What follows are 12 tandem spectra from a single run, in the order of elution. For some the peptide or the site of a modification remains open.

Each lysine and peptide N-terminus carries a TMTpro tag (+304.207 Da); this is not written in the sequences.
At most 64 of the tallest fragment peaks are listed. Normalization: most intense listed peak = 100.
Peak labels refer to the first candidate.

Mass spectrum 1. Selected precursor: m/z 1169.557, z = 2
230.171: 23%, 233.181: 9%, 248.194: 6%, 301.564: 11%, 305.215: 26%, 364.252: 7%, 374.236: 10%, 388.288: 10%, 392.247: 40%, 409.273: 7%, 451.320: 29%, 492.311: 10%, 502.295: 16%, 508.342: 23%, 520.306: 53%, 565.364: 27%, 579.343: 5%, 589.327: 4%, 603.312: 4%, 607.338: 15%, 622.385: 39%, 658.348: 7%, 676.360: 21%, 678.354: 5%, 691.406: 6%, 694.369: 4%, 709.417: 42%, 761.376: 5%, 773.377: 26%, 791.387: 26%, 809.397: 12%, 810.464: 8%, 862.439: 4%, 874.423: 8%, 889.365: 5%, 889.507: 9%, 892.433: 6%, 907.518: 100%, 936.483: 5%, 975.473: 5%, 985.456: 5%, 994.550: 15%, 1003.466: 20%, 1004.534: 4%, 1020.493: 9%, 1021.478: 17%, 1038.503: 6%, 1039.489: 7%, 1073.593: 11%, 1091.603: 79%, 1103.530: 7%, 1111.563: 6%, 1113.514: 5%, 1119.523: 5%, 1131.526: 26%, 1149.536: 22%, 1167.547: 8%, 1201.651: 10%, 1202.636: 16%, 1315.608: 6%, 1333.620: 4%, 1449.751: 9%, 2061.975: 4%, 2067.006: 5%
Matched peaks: y1 at 451.320 | y2 at 508.342 | y3 at 565.364 | y4 at 622.385 | y5 at 709.417 | y6 at 810.464 | y7 at 907.518 | y8 at 994.550 | y9 at 1091.603 | y12 at 1449.751 | b1 at 392.247 | b2 at 520.306 | b3 at 607.338 | b5 at 889.365 | y5-H2O at 691.406 | y7-H2O at 889.507 | y9-H2O at 1073.593 | y10-H2O at 1201.651 | y10-NH3 at 1202.636 | b2-H2O at 502.295 | b3-H2O at 589.327 | b4-H3PO4 at 676.360 | b5-H3PO4 at 791.387 | b6-H3PO4 at 892.433 | b7-H3PO4 at 1021.478 | b8-H3PO4 at 1149.536 | b10-H3PO4 at 1333.620 | a1 at 364.252 | a2 at 492.311 | a3 at 579.343 | whole tag at 305.215
Candidates:
* SQSS(+79.97)DTEQPSPTSGGGK [60%]
* SQSSDT(+79.97)EQPSPTSGGGK [35%]
These differ only in where the modification sits.
From protein: Eukaryotic translation initiation factor 4B (Eif4b, Q8BGD9) | Precursor neutral mass: 2337.099 Da

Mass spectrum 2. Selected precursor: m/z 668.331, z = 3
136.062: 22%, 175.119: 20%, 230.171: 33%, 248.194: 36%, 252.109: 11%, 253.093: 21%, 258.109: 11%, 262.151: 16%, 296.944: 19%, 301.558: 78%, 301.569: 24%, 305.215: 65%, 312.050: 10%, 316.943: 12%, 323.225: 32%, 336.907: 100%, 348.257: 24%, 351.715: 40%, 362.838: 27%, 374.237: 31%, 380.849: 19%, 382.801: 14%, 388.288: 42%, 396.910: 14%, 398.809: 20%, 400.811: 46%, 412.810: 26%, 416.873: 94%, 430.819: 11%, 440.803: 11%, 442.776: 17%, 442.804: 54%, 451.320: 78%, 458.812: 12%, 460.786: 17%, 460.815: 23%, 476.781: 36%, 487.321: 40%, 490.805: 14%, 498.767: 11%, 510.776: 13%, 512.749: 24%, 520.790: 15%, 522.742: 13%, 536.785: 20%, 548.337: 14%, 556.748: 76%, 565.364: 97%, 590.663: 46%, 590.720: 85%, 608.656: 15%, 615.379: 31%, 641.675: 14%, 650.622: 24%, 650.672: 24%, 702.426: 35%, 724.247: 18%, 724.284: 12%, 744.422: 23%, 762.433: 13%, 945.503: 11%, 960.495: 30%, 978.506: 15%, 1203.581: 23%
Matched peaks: y1 at 451.320 | y2 at 565.364 | y3 at 702.426 | y3++ at 351.715 | y5 at 945.503 | y2-NH3 at 548.337 | b2-H3PO4 at 487.321 | b3-H3PO4 at 615.379 | b4-H3PO4 at 744.422 | b6-H3PO4 at 960.495 | b8-H3PO4 at 1203.581 | whole tag at 305.215
Candidates:
* S(+79.97)LQETDQDHNK [99%]
Modified residues: phosphorylation on S1 | Calculated monoisotopic mass: 2001.9654 Da | Backbone bonds with an ion: 4 of 10 | From protein: Ubiquitin carboxyl-terminal hydrolase 45 (Usp45, Q8K387) | Precursor neutral mass: 2001.971 Da

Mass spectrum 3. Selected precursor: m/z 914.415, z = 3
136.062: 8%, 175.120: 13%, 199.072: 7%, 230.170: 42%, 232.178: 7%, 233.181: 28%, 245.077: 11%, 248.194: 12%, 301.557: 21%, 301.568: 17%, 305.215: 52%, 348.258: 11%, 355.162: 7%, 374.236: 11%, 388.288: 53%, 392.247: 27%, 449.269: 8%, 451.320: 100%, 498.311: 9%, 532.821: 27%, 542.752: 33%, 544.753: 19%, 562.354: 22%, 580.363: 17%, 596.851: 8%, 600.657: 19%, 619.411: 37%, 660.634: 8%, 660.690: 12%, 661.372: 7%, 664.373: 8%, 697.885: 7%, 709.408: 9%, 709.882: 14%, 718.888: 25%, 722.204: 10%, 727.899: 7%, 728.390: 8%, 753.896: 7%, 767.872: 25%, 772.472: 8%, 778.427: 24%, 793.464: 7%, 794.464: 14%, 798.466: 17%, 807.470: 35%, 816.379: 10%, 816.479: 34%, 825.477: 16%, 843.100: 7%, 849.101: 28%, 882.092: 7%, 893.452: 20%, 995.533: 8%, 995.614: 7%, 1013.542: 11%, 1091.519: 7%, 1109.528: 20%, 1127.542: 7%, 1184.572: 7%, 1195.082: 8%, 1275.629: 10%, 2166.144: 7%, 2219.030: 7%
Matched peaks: y1 at 451.320 | y2 at 580.363 | y3 at 709.408 | b1 at 392.247 | b2 at 449.269 | b4 at 995.614 | b4++ at 498.311 | b8++ at 767.872 | y2-H2O at 562.354 | y4-H3PO4 at 778.427 | y5-H3PO4 at 893.452 | y7-H3PO4 at 1109.528 | b5-H3PO4++ at 532.821 | b6-H3PO4++ at 596.851 | b7-H3PO4++ at 661.372 | b8-H3PO4++ at 718.888 | whole tag at 305.215
Candidates:
* SGKNS(+79.97)QEDSEDS(+79.97)EEK [99%]
Modified residues: phosphorylation on S5 and phosphorylation on S12 | Calculated monoisotopic mass: 2740.2299 Da | Backbone bonds with an ion: 7 of 14 | From protein: Nuclear ubiquitous casein and cyclin-dependent kinase substrate 1 (Nucks1, Q80XU3) | Precursor neutral mass: 2740.223 Da

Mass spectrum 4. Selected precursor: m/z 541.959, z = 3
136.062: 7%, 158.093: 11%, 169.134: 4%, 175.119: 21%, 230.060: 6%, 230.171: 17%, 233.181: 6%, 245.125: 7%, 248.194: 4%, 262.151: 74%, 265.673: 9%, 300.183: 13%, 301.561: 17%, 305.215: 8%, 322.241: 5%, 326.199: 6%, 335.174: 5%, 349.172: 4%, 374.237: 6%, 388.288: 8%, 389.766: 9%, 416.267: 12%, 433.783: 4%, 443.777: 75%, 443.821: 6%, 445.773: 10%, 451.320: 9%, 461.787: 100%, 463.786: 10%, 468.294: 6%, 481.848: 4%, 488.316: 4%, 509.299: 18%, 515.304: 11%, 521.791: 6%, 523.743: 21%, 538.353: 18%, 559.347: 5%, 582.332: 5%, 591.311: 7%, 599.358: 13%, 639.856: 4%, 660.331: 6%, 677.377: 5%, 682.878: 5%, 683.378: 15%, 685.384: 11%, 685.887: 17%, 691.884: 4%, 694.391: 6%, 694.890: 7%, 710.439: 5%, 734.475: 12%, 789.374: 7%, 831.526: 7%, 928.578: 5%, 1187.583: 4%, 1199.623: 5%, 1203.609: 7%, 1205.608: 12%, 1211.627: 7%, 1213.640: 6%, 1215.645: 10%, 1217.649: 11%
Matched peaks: y1 at 175.119 | y2 at 262.151 | y5 at 591.311 | b2++ at 433.783 | y1-NH3 at 158.093 | y2-NH3 at 245.125 | y6-H3PO4 at 660.331 | y7-H3PO4 at 789.374 | b3-H3PO4++ at 468.294 | b5-H2O at 1215.645 | parent-H3PO4+++ at 509.299 | whole tag at 305.215
Candidates:
* KES(+79.97)LSESR [99%]
Modified residues: phosphorylation on S3 | Calculated monoisotopic mass: 1622.8526 Da | Backbone bonds with an ion: 4 of 7 | From protein: Kv channel-interacting protein 2 (Kcnip2, Q3YAB3) | Precursor neutral mass: 1622.855 Da

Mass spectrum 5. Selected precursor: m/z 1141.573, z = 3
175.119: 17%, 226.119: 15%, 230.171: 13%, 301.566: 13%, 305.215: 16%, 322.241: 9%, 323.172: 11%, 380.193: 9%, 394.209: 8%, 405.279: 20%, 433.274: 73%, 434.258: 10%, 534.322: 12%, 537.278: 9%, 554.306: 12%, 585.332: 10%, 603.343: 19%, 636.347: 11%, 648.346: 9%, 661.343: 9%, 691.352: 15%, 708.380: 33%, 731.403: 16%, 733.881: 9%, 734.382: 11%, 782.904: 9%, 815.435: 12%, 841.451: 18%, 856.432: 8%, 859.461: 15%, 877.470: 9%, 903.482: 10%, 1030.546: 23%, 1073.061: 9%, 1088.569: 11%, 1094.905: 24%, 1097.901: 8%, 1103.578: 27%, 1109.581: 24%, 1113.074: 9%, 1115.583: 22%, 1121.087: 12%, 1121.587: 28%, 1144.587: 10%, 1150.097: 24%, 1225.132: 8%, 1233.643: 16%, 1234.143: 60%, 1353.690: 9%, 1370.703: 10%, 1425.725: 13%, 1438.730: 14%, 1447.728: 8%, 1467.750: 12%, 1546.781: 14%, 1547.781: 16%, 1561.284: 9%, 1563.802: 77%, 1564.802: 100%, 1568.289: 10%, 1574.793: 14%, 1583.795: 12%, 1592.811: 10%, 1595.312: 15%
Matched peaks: y1 at 175.119 | y5 at 554.306 | y7 at 708.380 | y10 at 1030.546 | y12 at 1144.587 | y15++ at 733.881 | y16 at 1563.802 | y22++ at 1121.087 | y25++ at 1233.643 | b1 at 433.274 | b2 at 534.322 | y5-NH3 at 537.278 | y7-NH3 at 691.352 | y16-NH3 at 1546.781 | y25-NH3++ at 1225.132 | b3-H3PO4 at 603.343 | b4-H3PO4 at 731.403 | b5-H3PO4 at 859.461 | a1 at 405.279 | internal PAG at 226.119 | internal PPQ at 323.172 | internal PPQG at 380.193 | internal PPAQ at 394.209 | whole tag at 305.215 | y15++ isotope at 734.382 | y22++ isotope at 1121.587 | y16-NH3 isotope at 1547.781 | y16 isotope at 1564.802
Candidates:
* QTS(+79.97)QQPAGPPAQQRPPPQGGPPQPGPGPQR [90%]
Modified residues: phosphorylation on S3 | Calculated monoisotopic mass: 3421.6965 Da | Backbone bonds with an ion: 11 of 29 | From protein: Synapsin-1 (Syn1, O88935) | Precursor neutral mass: 3421.697 Da

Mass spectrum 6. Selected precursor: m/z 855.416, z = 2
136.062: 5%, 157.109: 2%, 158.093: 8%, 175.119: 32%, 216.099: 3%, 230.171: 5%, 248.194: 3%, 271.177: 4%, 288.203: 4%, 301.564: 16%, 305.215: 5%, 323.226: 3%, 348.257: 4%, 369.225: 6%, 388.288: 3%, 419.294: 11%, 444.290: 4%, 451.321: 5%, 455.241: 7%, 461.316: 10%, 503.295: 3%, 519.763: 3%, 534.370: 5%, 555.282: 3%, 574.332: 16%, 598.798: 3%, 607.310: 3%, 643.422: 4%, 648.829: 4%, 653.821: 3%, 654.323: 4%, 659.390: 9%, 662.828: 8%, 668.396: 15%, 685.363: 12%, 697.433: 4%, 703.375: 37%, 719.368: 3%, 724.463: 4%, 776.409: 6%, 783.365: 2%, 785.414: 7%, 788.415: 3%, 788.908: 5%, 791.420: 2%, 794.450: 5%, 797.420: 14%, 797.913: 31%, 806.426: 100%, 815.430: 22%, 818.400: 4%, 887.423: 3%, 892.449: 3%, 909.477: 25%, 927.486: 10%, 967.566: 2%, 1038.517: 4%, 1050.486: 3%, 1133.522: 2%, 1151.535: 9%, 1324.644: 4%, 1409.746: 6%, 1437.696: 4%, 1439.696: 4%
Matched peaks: y1 at 175.119 | y2 at 288.203 | y4 at 503.295 | y5 at 574.332 | y6 at 703.375 | y7 at 818.400 | b1 at 461.316 | y1-H2O at 157.109 | y1-NH3 at 158.093 | y2-NH3 at 271.177 | y6-H2O at 685.363 | y8-H3PO4 at 887.423 | y9-H3PO4 at 1050.486 | y10-H3PO4 at 1151.535 | b4-H3PO4 at 794.450 | b5-H3PO4 at 909.477 | b5-H3PO4++ at 455.241 | b6-H3PO4 at 1038.517 | b6-H3PO4++ at 519.763 | b7-H3PO4++ at 555.282 | b8-H3PO4++ at 598.798 | b9-H3PO4 at 1324.644 | b9-H3PO4++ at 662.828 | b10-H3PO4++ at 719.368 | a2 at 534.370 | a3 at 697.433 | parent-H3PO4++ at 806.426 | internal SQ at 216.099 | whole tag at 305.215
Candidates:
* RTYS(+79.97)DEASQLR [95%]
Modified residues: phosphorylation on S4 | Calculated monoisotopic mass: 1708.8106 Da | Backbone bonds with an ion: 7 of 10 | From protein: Rab11 family-interacting protein 5 (Rab11fip5, Q8R361) | Precursor neutral mass: 1708.817 Da

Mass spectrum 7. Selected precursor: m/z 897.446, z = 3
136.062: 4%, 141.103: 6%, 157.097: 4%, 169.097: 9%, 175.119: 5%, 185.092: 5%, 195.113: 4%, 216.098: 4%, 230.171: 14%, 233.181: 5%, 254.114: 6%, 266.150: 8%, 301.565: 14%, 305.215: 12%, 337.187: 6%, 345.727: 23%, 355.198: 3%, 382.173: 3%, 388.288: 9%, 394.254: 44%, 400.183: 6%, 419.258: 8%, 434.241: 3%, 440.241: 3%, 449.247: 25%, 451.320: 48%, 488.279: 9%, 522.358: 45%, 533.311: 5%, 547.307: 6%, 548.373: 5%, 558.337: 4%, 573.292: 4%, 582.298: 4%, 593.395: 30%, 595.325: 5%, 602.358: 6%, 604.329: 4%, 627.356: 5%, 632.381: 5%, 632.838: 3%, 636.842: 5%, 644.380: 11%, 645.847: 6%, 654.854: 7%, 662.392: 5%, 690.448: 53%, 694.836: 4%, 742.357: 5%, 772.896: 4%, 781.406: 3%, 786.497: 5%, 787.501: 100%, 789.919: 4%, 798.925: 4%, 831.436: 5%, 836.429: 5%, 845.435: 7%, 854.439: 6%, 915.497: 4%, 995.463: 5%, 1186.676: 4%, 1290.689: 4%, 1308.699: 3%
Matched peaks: y1 at 451.320 | y2 at 522.358 | y3 at 593.395 | y4 at 690.448 | y4++ at 345.727 | y5 at 787.501 | y5++ at 394.254 | y9 at 1186.676 | b1 at 419.258 | b3 at 662.392 | b2-H2O at 488.279 | b3-H2O at 644.380 | b6-H3PO4 at 915.497 | b6-H2O at 995.463 | internal PA-CO at 141.103 | internal PS-CO at 157.097 | internal PA at 169.097 | internal PS at 185.092 | internal PP at 195.113 | internal SQ at 216.098 | internal PPA at 266.150 | internal PPAA at 337.187 | internal PSSQ at 400.183 | whole tag at 305.215
Candidates:
* NSRPSS(+79.97)PVNT(+79.97)PSSQPPAAK [45%]
* NS(+79.97)RPSSPVNT(+79.97)PSSQPPAAK [35%]
* NSRPS(+79.97)SPVNT(+79.97)PSSQPPAAK [10%]
These differ only in where the modification sits.
From protein: Protein enabled homolog (Enah, Q03173) | Precursor neutral mass: 2689.316 Da

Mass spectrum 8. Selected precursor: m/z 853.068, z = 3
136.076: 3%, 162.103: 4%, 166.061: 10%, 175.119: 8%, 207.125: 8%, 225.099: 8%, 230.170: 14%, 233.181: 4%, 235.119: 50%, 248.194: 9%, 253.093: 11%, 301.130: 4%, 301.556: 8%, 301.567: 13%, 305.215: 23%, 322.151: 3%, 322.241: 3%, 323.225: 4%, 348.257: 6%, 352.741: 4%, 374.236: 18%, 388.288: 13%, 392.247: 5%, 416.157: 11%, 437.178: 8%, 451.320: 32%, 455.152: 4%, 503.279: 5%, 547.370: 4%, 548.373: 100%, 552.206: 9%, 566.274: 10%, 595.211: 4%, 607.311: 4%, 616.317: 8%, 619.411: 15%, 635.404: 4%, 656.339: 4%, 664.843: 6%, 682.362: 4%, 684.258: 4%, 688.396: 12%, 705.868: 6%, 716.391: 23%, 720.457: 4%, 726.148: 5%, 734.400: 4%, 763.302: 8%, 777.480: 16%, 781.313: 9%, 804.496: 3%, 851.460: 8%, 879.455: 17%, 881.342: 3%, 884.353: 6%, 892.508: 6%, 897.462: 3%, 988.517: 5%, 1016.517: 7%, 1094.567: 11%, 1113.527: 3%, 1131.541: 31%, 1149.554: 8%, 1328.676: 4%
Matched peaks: y1 at 451.320 | y2 at 548.373 | y3 at 619.411 | y4 at 720.457 | y5 at 777.480 | y6 at 892.508 | y8 at 1094.567 | y9++ at 616.317 | y10 at 1328.676 | y10++ at 664.843 | y9-H2O++ at 607.311 | b2-H3PO4 at 503.279 | b5-H3PO4 at 716.391 | b6-H3PO4 at 879.455 | b7-H3PO4 at 1016.517 | b8-H3PO4 at 1131.541 | b8-H3PO4++ at 566.274 | internal PH-CO at 207.125 | internal HS at 225.099 | internal PH at 235.119 | internal HD at 253.093 | internal YH at 301.130 | internal PHS at 322.151 | internal YHD at 416.157 | internal DPHS at 437.178 | internal HSDD at 455.152 | internal PHSDD at 552.206 | immonium Y at 136.076 | whole tag at 305.215
Candidates:
* S(+79.97)EGGVYHDPHSDDGTAPK [99%]
Modified residues: phosphorylation on S1 | Calculated monoisotopic mass: 2556.1779 Da | Backbone bonds with an ion: 9 of 17 | From protein: Cyclin-dependent kinase-like 5 (Cdkl5, Q3UTQ8) | Precursor neutral mass: 2556.182 Da

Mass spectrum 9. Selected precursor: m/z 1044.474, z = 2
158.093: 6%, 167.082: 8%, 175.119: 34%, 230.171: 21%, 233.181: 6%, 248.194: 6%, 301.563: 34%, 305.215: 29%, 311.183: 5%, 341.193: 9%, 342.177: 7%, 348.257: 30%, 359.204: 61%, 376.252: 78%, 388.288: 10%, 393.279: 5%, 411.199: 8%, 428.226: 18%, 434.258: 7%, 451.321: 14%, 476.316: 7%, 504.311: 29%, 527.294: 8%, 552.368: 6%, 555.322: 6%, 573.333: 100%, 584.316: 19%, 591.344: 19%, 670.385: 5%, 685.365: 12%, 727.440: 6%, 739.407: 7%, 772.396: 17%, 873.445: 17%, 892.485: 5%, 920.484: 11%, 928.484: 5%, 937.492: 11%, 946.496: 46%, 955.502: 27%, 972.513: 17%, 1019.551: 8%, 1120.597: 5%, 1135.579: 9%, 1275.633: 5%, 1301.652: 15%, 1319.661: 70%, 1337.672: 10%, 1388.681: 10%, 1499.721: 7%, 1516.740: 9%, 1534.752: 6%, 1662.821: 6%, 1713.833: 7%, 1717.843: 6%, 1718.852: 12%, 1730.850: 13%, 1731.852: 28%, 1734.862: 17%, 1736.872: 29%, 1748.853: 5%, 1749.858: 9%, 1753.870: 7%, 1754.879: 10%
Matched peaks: y1 at 175.119 | y3 at 359.204 | b1 at 376.252 | b2 at 504.311 | y1-NH3 at 158.093 | y3-H2O at 341.193 | y3-NH3 at 342.177 | y4-H3PO4 at 428.226 | y5-H3PO4 at 527.294 | y6-H3PO4 at 584.316 | y7-H3PO4 at 685.365 | y8-H3PO4 at 772.396 | y9-H3PO4 at 873.445 | y10-H3PO4 at 972.513 | y11-H3PO4 at 1135.579 | y13-H3PO4 at 1319.661 | b3-H3PO4 at 573.333 | b4-H3PO4 at 670.385 | b6-H3PO4 at 920.484 | b7-H3PO4 at 1019.551 | b8-H3PO4 at 1120.597 | a1 at 348.257 | a2 at 476.316 | whole tag at 305.215
Candidates:
* AQS(+79.97)PSYVTSTGVS(+79.97)PSR [80%]
* AQSPS(+79.97)YVTSTGVS(+79.97)PSR [20%]
These differ only in where the modification sits.
From protein: Plakophilin-4 (Pkp4, Q68FH0) | Precursor neutral mass: 2086.933 Da

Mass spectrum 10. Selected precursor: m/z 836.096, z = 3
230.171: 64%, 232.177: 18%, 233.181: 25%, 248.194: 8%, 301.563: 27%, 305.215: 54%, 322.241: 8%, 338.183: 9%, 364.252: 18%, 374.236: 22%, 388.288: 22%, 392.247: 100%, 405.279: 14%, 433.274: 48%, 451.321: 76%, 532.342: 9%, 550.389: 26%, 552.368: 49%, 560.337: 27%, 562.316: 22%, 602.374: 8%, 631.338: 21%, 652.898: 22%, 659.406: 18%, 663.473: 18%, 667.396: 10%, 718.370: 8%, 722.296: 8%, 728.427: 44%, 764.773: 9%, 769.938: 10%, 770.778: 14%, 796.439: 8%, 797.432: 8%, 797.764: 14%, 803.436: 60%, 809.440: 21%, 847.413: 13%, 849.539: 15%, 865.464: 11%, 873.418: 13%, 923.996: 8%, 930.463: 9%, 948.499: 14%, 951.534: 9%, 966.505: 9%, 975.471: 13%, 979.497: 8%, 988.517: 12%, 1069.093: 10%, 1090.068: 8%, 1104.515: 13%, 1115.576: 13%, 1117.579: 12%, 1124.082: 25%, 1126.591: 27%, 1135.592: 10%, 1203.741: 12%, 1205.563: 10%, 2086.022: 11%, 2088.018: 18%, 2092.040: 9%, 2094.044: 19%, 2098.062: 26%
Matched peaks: y1 at 451.321 | y2 at 550.389 | y3 at 663.473 | y5 at 849.539 | y8 at 1203.741 | y8++ at 602.374 | y9++ at 652.898 | b1 at 433.274 | b2 at 562.316 | y14-H3PO4++ at 923.996 | y15-H3PO4++ at 988.517 | b3-H3PO4 at 631.338 | b4-H3PO4 at 718.370 | b5-H3PO4 at 847.413 | b6-H3PO4 at 975.471 | b7-H3PO4 at 1104.515 | b8-H3PO4 at 1205.563 | b13-H3PO4++ at 873.418 | b15-H3PO4++ at 979.497 | a1 at 405.279 | parent-H3PO4+++ at 803.436 | whole tag at 305.215
Candidates:
* QES(+79.97)SEQETPTRGELVK [70%]
* QESS(+79.97)EQETPTRGELVK [30%]
These differ only in where the modification sits.
From protein: Spectrin beta chain (Sptbn4, Q8VIE5) | Precursor neutral mass: 2505.266 Da

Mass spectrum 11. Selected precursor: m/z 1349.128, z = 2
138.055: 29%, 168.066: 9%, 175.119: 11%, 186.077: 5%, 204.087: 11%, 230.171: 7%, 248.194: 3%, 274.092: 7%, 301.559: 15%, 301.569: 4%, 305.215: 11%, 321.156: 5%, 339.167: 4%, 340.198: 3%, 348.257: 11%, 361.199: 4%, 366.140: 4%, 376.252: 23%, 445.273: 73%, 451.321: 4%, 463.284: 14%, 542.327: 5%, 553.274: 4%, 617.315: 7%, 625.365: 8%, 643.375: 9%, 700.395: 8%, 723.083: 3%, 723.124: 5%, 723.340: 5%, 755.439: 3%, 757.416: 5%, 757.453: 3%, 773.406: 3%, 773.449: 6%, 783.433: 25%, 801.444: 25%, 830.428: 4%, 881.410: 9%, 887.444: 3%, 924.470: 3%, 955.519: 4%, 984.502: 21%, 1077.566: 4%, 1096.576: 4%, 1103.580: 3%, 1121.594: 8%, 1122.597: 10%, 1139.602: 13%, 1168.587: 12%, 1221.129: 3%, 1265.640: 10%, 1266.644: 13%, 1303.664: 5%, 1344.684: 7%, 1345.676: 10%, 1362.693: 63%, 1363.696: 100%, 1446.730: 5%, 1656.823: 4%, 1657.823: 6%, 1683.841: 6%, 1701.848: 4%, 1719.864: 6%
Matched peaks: y1 at 175.119 | y2 at 361.199 | y6 at 617.315 | y8 at 773.406 | y9 at 830.428 | y10 at 887.444 | y11 at 984.502 | y13 at 1168.587 | y14 at 1265.640 | y15 at 1362.693 | b1 at 376.252 | y15-H2O at 1344.684 | y15-NH3 at 1345.676 | b2-H3PO4 at 445.273 | b3-H3PO4 at 542.327 | b4-H3PO4 at 643.375 | b4-H2O at 723.340 | b5-H3PO4 at 700.395 | b6-H3PO4 at 801.444 | b6-H2O at 881.410 | b8-H3PO4 at 955.519 | a1 at 348.257 | internal PSPG at 339.167 | whole tag at 305.215 | y14 isotope at 1266.644 | y15 isotope at 1363.696
Candidates:
* AS(+79.97)PTGTPGTT(+79.97)PPPSPGGGVGGAAWR [80%]
* ASPT(+79.97)GTPGTT(+79.97)PPPSPGGGVGGAAWR [5%]
* AS(+79.97)PTGTPGT(+79.97)TPPPSPGGGVGGAAWR [5%]
These differ only in where the modification sits.
From protein: Serine/threonine-protein kinase BRSK1 (Brsk1, Q5RJI5) | Precursor neutral mass: 2696.241 Da

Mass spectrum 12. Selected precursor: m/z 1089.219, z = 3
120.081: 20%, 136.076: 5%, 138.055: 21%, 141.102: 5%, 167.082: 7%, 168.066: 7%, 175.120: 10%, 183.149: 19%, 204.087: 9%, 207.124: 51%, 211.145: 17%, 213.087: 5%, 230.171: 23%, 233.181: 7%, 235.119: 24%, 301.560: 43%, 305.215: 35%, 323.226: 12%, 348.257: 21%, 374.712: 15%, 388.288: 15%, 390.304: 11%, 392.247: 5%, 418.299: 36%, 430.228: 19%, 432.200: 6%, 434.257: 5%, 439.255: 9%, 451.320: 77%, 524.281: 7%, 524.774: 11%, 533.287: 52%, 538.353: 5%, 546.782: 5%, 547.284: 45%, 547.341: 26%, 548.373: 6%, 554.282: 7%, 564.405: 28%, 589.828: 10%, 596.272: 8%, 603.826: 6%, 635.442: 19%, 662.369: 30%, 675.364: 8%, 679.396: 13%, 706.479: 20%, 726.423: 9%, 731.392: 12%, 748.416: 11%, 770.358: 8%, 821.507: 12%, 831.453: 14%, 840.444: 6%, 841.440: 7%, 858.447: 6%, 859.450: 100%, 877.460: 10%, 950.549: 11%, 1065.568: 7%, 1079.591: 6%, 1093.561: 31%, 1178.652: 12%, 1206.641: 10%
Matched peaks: y1 at 451.320 | y2 at 564.405 | y3 at 635.442 | y4 at 706.479 | y5 at 821.507 | y6 at 950.549 | y7 at 1079.591 | b1 at 418.299 | b2 at 547.341 | b3 at 662.369 | b7++ at 596.272 | b4-H3PO4 at 731.392 | b5-H3PO4 at 859.450 | b7-H3PO4 at 1093.561 | b7-H3PO4++ at 547.284 | b8-H3PO4 at 1206.641 | b8-H3PO4++ at 603.826 | a1 at 390.304 | internal IP-CO at 183.149 | internal PH-CO at 207.124 | internal IP at 211.145 | internal PH at 235.119 | internal PLID at 439.255 | internal PLIDD at 554.282 | whole tag at 305.215
Candidates:
* IEDS(+79.97)QPHIPLIDDTDLEEDAALK [99%]
Modified residues: phosphorylation on S4 | Calculated monoisotopic mass: 3264.6300 Da | Backbone bonds with an ion: 11 of 22 | From protein: Plasma membrane calcium-transporting ATPase 2 (Atp2b2, Q9R0K7) | Precursor neutral mass: 3264.635 Da

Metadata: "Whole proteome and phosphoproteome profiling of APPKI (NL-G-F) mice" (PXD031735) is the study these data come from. The sample comes from Mus musculus. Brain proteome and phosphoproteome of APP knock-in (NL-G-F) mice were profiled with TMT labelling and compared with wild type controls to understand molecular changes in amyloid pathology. Recorded for this sample: material: brain. Digestion was done with trypsin. Instrument and fragmentation method: Q Exactive HF, HCD.